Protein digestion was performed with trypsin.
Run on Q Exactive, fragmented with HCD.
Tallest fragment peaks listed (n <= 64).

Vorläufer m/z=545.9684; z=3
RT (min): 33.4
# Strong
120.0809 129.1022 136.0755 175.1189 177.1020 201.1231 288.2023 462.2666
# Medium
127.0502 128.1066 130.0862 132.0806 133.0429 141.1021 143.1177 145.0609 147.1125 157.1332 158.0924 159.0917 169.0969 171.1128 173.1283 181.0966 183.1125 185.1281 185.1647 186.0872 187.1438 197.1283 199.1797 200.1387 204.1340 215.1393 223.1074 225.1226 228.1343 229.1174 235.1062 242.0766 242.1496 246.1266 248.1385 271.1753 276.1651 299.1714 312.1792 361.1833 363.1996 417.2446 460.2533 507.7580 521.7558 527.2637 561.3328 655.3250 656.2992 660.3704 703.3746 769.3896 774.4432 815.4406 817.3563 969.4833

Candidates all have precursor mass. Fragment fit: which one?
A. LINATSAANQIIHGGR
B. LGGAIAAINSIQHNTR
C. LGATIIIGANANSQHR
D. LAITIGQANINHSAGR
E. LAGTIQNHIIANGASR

B, sequence LGGAIAAINSIQHNTR. b and y ions with a match: 1 for A, 8 for B, 5 for C, 3 for D and 3 for E.

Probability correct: 0.99
Ions assigned: 175.1189 -> y1, 969.4833 -> y8, 228.1343 -> b3, 171.1128 -> b2, 143.1177 -> a2, 271.1753 -> a4, 158.0924 -> y1-17, 299.1714 -> b4, 655.3250 -> y5, 200.1387 -> a3, 527.2637 -> y4, 276.1651 -> y2, 242.1496 -> internal-GAI, 186.0872 -> internal-GGA